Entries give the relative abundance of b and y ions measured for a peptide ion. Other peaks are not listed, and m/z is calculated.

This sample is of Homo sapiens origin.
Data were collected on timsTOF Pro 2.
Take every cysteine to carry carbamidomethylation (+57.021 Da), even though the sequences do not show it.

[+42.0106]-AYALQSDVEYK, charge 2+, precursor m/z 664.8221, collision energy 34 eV
#1 '310.176': 100 (y2)
#2 '439.219': 41 (y3)
#3 '653.314': 32 (y5)
#4 '791.357': 46 (b7)
#5 '890.425': 28 (b8)
#6 '1019.468': 16 (b9)
#7 '1182.531': 23 (b10)

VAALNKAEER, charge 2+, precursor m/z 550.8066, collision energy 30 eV
#1 '242.150': 49 (b3)
#2 '433.204': 53 (y3)
#3 '504.241': 53 (y4)
#4 '632.336': 52 (y5)
#5 '746.379': 100 (y6)
#6 '859.463': 60 (y7)
#7 '926.494': 51 (b9)
#8 '930.500': 65 (y8)
#9 '1001.537': 56 (y9)

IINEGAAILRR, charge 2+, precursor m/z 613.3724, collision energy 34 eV
#1 '331.220': 68 (y2)
#2 '341.218': 64 (b3)
#3 '444.304': 78 (y3)
#4 '527.282': 63 (b5)
#5 '598.320': 60 (b6)
#6 '628.425': 23 (y5)
#7 '669.357': 63 (b7)
#8 '699.462': 44 (y6)
#9 '756.484': 47 (y7)
#10 '782.441': 55 (b8)
#11 '885.526': 59 (y8)
#12 '895.525': 38 (b9)
#13 '999.569': 100 (y9)
#14 '1051.626': 52 (b10)
#15 '1112.653': 45 (y10)

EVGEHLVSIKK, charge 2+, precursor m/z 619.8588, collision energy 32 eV
#1 '275.208': 61 (y2)
#2 '388.292': 55 (y3)
#3 '475.324': 53 (y4)
#4 '552.241': 19 (b5)
#5 '574.392': 54 (y5)
#6 '665.325': 9 (b6)
#7 '687.476': 76 (y6)
#8 '764.394': 19 (b7)
#9 '824.535': 100 (y7)
#10 '851.426': 88 (b8)
#11 '953.578': 12 (y8)
#12 '964.510': 50 (b9)
#13 '1010.599': 35 (y9)
#14 '1092.605': 25 (b10)
#15 '1109.668': 9 (y10)

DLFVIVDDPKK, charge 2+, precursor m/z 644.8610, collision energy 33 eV
#1 '229.118': 54 (b2)
#2 '372.261': 54 (y3)
#3 '376.187': 36 (b3)
#4 '475.255': 44 (b4)
#5 '487.287': 31 (y4)
#6 '588.339': 24 (b5)
#7 '602.314': 35 (y5)
#8 '687.408': 20 (b6)
#9 '701.383': 34 (y6)
#10 '802.435': 33 (b7)
#11 '814.467': 64 (y7)
#12 '913.535': 100 (y8)
#13 '917.461': 12 (b8)
#14 '1014.514': 6 (b9)
#15 '1060.604': 27 (y9)
#16 '1142.609': 13 (b10)

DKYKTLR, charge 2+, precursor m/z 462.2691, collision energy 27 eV
#1 '244.129': 63 (b2)
#2 '389.251': 68 (y3)
#3 '407.193': 70 (b3)
#4 '517.346': 84 (y4)
#5 '535.287': 69 (b4)
#6 '680.409': 94 (y5)
#7 '749.419': 100 (b6)
#8 '808.504': 24 (y6)

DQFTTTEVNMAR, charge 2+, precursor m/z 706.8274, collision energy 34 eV
#1 '244.093': 46 (b2)
#2 '246.156': 9 (y2)
#3 '377.197': 20 (y3)
#4 '391.161': 42 (b3)
#5 '491.239': 43 (y4)
#6 '492.209': 51 (b4)
#7 '590.308': 49 (y5)
#8 '593.257': 9 (b5)
#9 '694.304': 3 (b6)
#10 '719.350': 45 (y6)
#11 '820.398': 78 (y7)
#12 '823.347': 6 (b7)
#13 '921.446': 100 (y8)
#14 '922.415': 5 (b8)
#15 '1022.494': 98 (y9)
#16 '1036.458': 4 (b9)
#17 '1167.499': 3 (b10)
#18 '1169.562': 60 (y10)
#19 '1238.536': 5 (b11)

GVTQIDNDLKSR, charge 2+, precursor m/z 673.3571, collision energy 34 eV
#1 '390.246': 26 (y3)
#2 '614.314': 38 (b6)
#3 '618.357': 31 (y5)
#4 '732.400': 55 (y6)
#5 '843.384': 38 (b8)
#6 '847.427': 85 (y7)
#7 '960.511': 100 (y8)
#8 '1088.569': 23 (y9)
#9 '1171.595': 46 (b11)

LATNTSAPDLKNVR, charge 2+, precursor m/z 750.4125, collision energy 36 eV
#1 '388.230': 24 (y3)
#2 '400.219': 49 (b4)
#3 '501.267': 16 (b5)
#4 '516.325': 23 (y4)
#5 '588.299': 17 (b6)
#6 '629.409': 21 (y5)
#7 '659.336': 11 (b7)
#8 '744.436': 18 (y6)
#9 '841.489': 100 (y7)
#10 '871.416': 36 (b9)
#11 '912.526': 19 (y8)
#12 '999.558': 55 (y9)
#13 '1100.606': 27 (y10)
#14 '1214.649': 21 (y11)
#15 '1226.638': 17 (b12)
#16 '1315.696': 10 (y12)
#17 '1325.706': 14 (b13)

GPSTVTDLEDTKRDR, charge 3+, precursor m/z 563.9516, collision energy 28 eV
#1 '242.114': 25 (b3)
#2 '290.146': 4 (y2)
#3 '395.712': 40 (y6^2)
#4 '442.230': 9 (b5)
#5 '516.775': 32 (y8^2)
#6 '574.289': 38 (y9^2)
#7 '624.813': 64 (y10^2)
#8 '674.347': 91 (y11^2)
#9 '675.390': 15 (y5)
#10 '724.871': 76 (y12^2)
#11 '768.387': 100 (y13^2)
#12 '790.417': 18 (y6)
#13 '900.431': 21 (b9)
#14 '1015.458': 11 (b10)
#15 '1032.543': 4 (y8)